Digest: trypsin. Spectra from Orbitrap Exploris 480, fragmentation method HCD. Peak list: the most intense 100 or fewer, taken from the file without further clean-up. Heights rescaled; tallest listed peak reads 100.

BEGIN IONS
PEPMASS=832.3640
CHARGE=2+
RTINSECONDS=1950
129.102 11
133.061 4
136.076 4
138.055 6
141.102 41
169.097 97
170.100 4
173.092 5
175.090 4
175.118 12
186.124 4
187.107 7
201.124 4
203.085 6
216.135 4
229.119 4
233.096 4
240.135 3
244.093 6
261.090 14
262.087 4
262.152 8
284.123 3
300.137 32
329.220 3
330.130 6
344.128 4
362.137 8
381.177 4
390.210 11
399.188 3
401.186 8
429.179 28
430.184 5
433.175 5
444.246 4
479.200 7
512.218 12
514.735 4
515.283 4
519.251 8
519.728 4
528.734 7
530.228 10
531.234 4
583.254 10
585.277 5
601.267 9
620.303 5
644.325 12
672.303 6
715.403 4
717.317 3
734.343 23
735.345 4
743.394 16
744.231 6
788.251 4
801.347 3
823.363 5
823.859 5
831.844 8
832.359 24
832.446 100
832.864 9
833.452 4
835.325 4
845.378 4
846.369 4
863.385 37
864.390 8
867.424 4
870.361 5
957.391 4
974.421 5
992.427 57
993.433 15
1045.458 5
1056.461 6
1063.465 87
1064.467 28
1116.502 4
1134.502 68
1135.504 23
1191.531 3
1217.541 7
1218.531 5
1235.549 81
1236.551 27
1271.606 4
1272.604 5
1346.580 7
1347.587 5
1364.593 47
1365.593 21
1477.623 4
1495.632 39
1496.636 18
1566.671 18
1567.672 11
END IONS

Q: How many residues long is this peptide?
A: It contains 15 residues.

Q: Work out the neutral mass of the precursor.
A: First m/z − 1.00728, then × 2: 1662.713 Da.

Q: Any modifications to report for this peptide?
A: None.

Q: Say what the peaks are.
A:
| m/z | ion |
|---|---|
| 141.102 | a2 |
| 169.097 | b2 |
| 170.100 | b2 isotope |
| 173.092 | int(TA) |
| 175.090 | int(AM-CO) |
| 175.118 | y1 |
| 203.085 | int(AM) |
| 233.096 | int(ME-CO) |
| 244.093 | int(EN) |
| 261.090 | int(ME) |
| 262.152 | y2 |
| 300.137 | b3 |
| 330.130 | int(AEE) |
| 344.128 | int(MET-H2O) |
| 362.137 | int(MET) |
| 390.210 | y3 |
| 401.186 | a4 |
| 429.179 | b4 |
| 430.184 | b4 isotope |
| 433.175 | int(AMET) |
| 512.218 | b5-H2O |
| 519.251 | y4 |
| 530.228 | b5 |
| 531.234 | b5 isotope |
| 583.254 | b6-H2O |
| 601.267 | b6 |
| 620.303 | y5 |
| 672.303 | b7 |
| 717.317 | y6-NH3 |
| 734.343 | y6 |
| 735.345 | y6 isotope |
| 801.347 | b8 |
| 823.363 | precursor-H2O(2+) |
| 823.859 | precursor-H2O(2+) isotope |
| 832.359 | precursor(2+) |
| 832.864 | precursor(2+) isotope |
| 845.378 | y7-H2O |
| 863.385 | y7 |
| 864.390 | y7 isotope |
| 974.421 | y8-H2O |
| 992.427 | y8 |
| 993.433 | y8 isotope |
| 1045.458 | y9-H2O |
| 1063.465 | y9 |
| 1064.467 | y9 isotope |
| 1116.502 | y10-H2O |
| 1134.502 | y10 |
| 1135.504 | y10 isotope |
| 1217.541 | y11-H2O |
| 1235.549 | y11 |
| 1236.551 | y11 isotope |
| 1346.580 | y12-H2O |
| 1347.587 | y12-H2O isotope |
| 1364.593 | y12 |
| 1365.593 | y12 isotope |
| 1477.623 | y13-H2O |
| 1495.632 | y13 |
| 1496.636 | y13 isotope |
| 1566.671 | y14 |
| 1567.672 | y14 isotope |

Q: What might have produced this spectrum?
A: PAMETAAEENTEQSR, 0.99

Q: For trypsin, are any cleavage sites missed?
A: None were missed.